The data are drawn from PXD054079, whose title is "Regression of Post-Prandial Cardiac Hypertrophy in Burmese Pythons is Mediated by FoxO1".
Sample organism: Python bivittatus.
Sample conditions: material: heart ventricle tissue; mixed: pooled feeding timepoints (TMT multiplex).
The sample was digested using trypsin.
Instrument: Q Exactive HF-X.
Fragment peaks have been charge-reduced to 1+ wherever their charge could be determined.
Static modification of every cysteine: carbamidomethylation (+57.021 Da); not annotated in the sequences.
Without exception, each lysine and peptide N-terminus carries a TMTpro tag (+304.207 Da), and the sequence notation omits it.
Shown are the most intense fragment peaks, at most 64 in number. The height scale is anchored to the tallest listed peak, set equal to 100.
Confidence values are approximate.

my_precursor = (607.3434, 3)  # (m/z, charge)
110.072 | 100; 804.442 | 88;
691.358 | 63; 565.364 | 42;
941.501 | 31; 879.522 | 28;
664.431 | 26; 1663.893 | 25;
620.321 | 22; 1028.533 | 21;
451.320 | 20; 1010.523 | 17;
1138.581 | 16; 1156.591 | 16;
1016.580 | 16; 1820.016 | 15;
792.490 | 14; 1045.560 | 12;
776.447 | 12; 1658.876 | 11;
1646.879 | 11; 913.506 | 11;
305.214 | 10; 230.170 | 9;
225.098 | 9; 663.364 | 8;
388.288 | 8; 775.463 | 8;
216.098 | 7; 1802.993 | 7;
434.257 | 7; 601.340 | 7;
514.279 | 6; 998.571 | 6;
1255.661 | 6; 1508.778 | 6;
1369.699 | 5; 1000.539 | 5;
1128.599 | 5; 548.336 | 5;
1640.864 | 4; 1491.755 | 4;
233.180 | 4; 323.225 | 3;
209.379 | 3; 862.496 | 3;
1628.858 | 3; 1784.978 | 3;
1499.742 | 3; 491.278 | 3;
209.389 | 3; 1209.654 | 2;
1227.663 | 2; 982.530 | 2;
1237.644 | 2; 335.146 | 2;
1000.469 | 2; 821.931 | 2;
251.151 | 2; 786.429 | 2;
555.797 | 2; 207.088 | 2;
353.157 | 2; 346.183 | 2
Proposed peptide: EGEALHSQVNK
How sure: firm
PTMs: only the fixed ones
Calculated mass: 1819.0085 Da
Precursor mass error: -0.1 ppm
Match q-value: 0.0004
From protein: Nuclear mitotic apparatus protein 1 isoform X1 (NUMA1, A0A9F5J818)
Protein positions: 1039-1049
Neutral mass: 1819.008 Da
Order not fixed by the main ion series: none
Peak identities: 110.072 (imm H), 207.088 (HS-18 internal), 216.098 (SQ internal), 225.098 (HS internal), 251.151 (LH internal), 305.214 (whole tag), 335.146 (HSQ-18 internal), 353.157 (HSQ internal), 434.257 (b1), 451.320 (y1), 491.278 (b2), 548.336 (y2-17), 565.364 (y2), 601.340 (precursor-18(3+)), 620.321 (b3), 663.364 (a4), 664.431 (y3), 691.358 (b4), 775.463 (y4-17), 776.447 (a5), 786.429 (b5-18), 792.490 (y4), 804.442 (b5), 862.496 (y5-17), 879.522 (y5), 913.506 (a6), 941.501 (b6), 998.571 (y6-18), 1000.539 (a7), 1010.523 (b7-18), 1016.580 (y6), 1028.533 (b7), 1128.599 (a8), 1138.581 (b8-18), 1156.591 (b8), 1227.663 (a9), 1237.644 (b9-18), 1255.661 (b9), 1369.699 (b10), 1820.016 (precursor)